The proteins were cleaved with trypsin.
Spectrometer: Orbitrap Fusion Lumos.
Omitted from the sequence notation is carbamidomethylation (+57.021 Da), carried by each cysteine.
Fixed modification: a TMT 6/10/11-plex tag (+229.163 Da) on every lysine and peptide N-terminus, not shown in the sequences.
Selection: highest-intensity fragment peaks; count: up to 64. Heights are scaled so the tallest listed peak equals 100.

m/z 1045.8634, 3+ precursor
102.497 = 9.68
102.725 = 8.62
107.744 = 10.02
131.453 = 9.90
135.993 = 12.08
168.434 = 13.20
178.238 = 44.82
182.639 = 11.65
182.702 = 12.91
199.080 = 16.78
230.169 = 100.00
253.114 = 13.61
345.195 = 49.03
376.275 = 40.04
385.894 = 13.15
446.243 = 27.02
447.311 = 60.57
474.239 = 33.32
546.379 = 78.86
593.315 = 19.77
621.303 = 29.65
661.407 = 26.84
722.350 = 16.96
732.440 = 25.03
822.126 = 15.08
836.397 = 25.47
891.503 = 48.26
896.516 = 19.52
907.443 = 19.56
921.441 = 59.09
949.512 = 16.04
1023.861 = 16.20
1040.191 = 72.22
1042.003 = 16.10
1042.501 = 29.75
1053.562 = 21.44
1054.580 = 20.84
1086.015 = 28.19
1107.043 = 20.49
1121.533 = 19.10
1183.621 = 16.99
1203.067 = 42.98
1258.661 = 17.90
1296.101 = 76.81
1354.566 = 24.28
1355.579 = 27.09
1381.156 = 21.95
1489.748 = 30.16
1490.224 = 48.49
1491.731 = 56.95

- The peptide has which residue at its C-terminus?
  K, lysine.

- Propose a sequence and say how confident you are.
  DEFTNTCAADKEIESAYADVAK
Est. probability: 99%

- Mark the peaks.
  y1 (376.28), y2 (447.31), y3 (546.38), y4 (661.41), y5 (732.44), y8 (1053.56), y12++ (891.50), b1 (345.20), b2 (474.24), b3 (621.30), b4 (722.35), b5 (836.40), b10 (1354.57), b14++ (1042.00), y7-NH3 (949.51), a2 (446.24), a3 (593.32), precursor-NH3+++ (1040.19), tag ion (230.17), b14++ iso1 (1042.50), b10 iso1 (1355.58)

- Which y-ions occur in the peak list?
  y1, y2, y3, y4, y5, y8 and y12.

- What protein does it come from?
  Chloride intracellular channel protein (CLIC5, A0ABI7Z8C3), residues 412 to 433.

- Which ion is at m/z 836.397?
  m/z 836.397 is b5: the first 5 residues (DEFTN), charge 1+.